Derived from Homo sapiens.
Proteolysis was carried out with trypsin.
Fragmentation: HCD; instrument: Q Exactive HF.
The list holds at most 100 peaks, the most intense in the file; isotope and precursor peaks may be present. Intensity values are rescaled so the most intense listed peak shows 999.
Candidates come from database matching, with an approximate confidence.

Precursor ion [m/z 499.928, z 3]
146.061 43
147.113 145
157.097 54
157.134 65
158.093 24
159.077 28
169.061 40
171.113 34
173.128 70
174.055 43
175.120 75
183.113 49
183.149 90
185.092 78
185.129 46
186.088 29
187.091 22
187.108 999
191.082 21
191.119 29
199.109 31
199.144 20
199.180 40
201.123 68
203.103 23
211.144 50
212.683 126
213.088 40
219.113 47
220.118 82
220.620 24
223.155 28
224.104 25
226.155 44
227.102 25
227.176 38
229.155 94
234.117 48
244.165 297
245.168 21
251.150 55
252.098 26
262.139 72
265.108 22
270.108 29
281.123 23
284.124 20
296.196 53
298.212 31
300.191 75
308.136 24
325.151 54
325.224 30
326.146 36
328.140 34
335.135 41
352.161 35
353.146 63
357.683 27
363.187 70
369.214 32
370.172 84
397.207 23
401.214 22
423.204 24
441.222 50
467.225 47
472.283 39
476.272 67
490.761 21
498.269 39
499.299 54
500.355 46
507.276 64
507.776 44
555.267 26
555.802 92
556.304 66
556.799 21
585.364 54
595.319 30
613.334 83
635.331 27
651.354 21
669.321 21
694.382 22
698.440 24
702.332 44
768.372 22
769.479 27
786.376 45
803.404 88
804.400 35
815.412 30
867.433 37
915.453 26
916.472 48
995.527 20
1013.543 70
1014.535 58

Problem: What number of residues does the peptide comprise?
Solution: 13 residues long.

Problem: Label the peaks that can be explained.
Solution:
147.113: y1
555.802: y9++
803.404: y6
370.172: b4-H2O
613.334: y5
262.139: y2
1013.543: y8
363.187: y3
476.272: y4
556.304: y9++ isotope
507.276: y8++
441.222: int IW(kyn)H
467.225: b5-H2O
786.376: y6-NH3
507.776: y8++ isotope
169.061: b2-NH3
498.269: y8-H2O++
867.433: b8-H2O
804.400: y6 isotope
595.319: y5-H2O
186.088: b2
270.108: b3-NH3
635.331: int PPIW(kyn)H
158.093: a2
397.207: int TTPP
995.527: y8-H2O

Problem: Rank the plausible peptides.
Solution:
- QGTTPPIW(kyn)HLTDK (prob. 90%)

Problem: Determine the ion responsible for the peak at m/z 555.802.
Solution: The ion y9++ gives the peak at m/z 555.802; it corresponds to the last 9 residues (PPIWHLTDK), charge 2+.

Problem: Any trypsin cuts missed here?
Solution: None.